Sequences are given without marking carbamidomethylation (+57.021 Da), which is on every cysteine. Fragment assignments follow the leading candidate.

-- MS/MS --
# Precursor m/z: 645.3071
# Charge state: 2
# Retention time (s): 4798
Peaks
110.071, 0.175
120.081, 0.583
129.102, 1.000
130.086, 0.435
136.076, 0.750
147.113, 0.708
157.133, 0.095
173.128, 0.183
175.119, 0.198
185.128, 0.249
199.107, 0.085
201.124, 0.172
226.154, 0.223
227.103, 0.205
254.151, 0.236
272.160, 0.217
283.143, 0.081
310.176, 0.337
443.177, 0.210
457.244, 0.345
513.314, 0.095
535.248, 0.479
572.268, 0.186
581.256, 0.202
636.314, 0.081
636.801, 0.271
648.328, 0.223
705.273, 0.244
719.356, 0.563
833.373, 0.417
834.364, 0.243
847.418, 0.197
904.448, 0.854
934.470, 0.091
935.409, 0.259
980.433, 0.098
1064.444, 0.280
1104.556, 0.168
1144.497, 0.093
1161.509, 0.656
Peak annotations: 147.11 -> y1 +K, 310.18 -> y2 +Y, 457.24 -> y3 +F, 572.27 -> y4 +D, 834.36 -> y6 +DF, 935.41 -> y7 +T, 1064.44 -> y8 +E, 1161.51 -> y9 +P, 581.26 -> y9 2+, 226.15 -> b2 +KP, 833.37 -> b7, 980.43 -> b8 +F, 129.10 -> y1-H2O, 130.09 -> y1-NH3, 199.11 -> PE-CO internal, 227.10 -> PE internal, 443.18 -> PETD internal, 705.27 -> PETDFD internal, 120.08 -> imm(F), 136.08 -> imm(Y)
Rank 1: KPETDFDFYK
Reliability: 99%
Modifications: none
Chemical formula: C61H84N12O19
Theoretical neutral mass: 1288.5976 Da
Error: +1.6 ppm
Intensity explained: 61%
Backbone bonds with an ion: 8 of 9
Neutral mass: 1288.600 Da
Residues whose order the peaks leave open: D5-F6

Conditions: Digestion: trypsin. MS/MS acquired on Q Exactive.